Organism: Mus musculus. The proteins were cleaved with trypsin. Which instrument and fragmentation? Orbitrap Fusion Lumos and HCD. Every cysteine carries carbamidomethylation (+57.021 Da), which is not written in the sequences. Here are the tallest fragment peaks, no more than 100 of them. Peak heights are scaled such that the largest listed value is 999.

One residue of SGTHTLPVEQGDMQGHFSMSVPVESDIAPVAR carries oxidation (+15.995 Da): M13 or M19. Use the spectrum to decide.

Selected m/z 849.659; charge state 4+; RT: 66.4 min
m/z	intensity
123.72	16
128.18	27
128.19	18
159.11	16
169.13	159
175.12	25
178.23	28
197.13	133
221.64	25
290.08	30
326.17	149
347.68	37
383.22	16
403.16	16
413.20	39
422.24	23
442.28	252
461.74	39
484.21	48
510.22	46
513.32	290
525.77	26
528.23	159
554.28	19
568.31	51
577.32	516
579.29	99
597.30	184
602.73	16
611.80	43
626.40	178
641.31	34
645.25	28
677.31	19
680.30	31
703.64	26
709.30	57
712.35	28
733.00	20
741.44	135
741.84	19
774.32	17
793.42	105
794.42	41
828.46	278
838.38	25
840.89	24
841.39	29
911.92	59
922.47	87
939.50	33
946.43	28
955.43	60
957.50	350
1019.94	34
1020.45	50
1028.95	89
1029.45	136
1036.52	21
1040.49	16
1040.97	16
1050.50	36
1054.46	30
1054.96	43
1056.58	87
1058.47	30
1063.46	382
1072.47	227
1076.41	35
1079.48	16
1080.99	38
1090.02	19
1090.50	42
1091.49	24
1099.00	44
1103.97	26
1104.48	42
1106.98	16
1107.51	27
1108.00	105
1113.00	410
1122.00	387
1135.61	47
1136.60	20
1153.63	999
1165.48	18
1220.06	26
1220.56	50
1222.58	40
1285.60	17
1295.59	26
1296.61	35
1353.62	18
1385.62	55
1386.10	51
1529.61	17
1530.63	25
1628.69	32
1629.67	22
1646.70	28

The observation of b16(2+) at 838.38, b17(2+) at 911.92 and b18(2+) at 955.43 is consistent with M19 and inconsistent with M13. site: M19 | peptide: SGTHTLPVEQGDMQGHFSM[+15.9949]SVPVESDIAPVAR.

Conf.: 0.99
Peak assignments: internal PV-CO (169.13) | y1 (175.12) | internal PV (197.13) | y4(2+) (221.64) | internal PVE (326.17) | b7(2+) (347.68) | internal PVES (413.20) | y4 (442.28) | b9(2+) (461.74) | b5 (484.21) | y5 (513.32) | b10(2+) (525.77) | internal PVESD (528.23) | b11(2+) (554.28) | y11-H2O(2+) (568.31) | y11(2+) (577.32) | b6-H2O (579.29) | b6 (597.30) | b12(2+) (611.80) | y6 (626.40) | internal PVESDI (641.31) | b13(2+) (677.31) | y7 (741.44) | b8 (793.42) | y8 (828.46) | b16(2+) (838.38) | b17(2+) (911.92) | b9 (922.47) | y9-H2O (939.50) | b18-H2O(2+) (946.43) | b18(2+) (955.43) | y9 (957.50) | b19-H2O(2+) (1019.94) | b19-NH3(2+) (1020.45) | b19(2+) (1028.95) | b19(2+) iso1 (1029.45) | y10 (1056.58) | b20-H2O(2+) (1063.46) | b20(2+) (1072.47) | b21-H2O(2+) (1113.00) | b21(2+) (1122.00) | y11-H2O (1135.61) | y11-NH3 (1136.60) | y11 (1153.63) | b23(2+) (1220.06) | b23(2+) iso1 (1220.56) | b12 (1222.58) | b13 (1353.62) | b26(2+) (1385.62)